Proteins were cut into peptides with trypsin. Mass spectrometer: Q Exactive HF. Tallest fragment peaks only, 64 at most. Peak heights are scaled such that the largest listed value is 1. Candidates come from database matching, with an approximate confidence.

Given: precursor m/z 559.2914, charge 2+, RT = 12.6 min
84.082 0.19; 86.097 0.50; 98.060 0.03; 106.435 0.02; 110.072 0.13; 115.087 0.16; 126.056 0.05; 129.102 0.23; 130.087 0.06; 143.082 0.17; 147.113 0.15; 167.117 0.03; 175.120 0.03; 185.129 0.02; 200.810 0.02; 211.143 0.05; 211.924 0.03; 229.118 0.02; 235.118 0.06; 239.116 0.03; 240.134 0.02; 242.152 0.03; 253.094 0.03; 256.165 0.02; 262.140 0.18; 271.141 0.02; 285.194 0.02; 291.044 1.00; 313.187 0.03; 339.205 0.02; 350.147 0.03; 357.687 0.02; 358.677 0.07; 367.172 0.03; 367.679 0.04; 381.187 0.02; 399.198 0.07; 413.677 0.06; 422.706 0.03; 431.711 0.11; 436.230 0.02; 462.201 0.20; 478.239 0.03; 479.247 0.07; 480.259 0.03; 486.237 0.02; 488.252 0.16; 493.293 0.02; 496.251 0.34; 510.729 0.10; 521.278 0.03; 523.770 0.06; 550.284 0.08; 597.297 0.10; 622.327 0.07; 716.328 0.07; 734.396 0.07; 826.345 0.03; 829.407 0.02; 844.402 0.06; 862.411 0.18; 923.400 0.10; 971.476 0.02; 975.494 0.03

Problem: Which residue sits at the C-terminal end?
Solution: Lysine, symbol K.

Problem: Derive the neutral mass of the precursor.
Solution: From (m/z − 1.00728) × 2 we get 1116.568 Da.

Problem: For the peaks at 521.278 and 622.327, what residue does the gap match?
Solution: The spacing of 101.049 matches threonine (T), whose residue mass is 101.048.

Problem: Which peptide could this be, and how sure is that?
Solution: AALGAHTPHDK, 0.99

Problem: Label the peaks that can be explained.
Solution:
147.113,y1
262.140,y2
399.198,y3
496.251,y4
597.297,y5
367.679,y6++
862.411,y8
431.711,y8++
975.494,y9
488.252,y9++
523.770,y10++
143.082,b2
256.165,b3
313.187,b4
521.278,b6
622.327,b7
971.476,b10
486.237,b10++
129.102,y1-H2O
130.087,y1-NH3
381.187,y3-H2O
478.239,y4-H2O
358.677,y6-H2O++
844.402,y8-H2O
422.706,y8-H2O++
479.247,y9-H2O++
115.087,a2
550.284,precursor-H2O++
185.129,internal AL
235.118,internal PH
239.116,internal HT
253.094,internal HD
350.147,internal PHD
367.172,internal GAHT
84.082,imm. K-NH3
86.097,imm. L/I
110.072,imm. H

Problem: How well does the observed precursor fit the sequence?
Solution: theoretical_mz=559.2911; error=+0.6 ppm.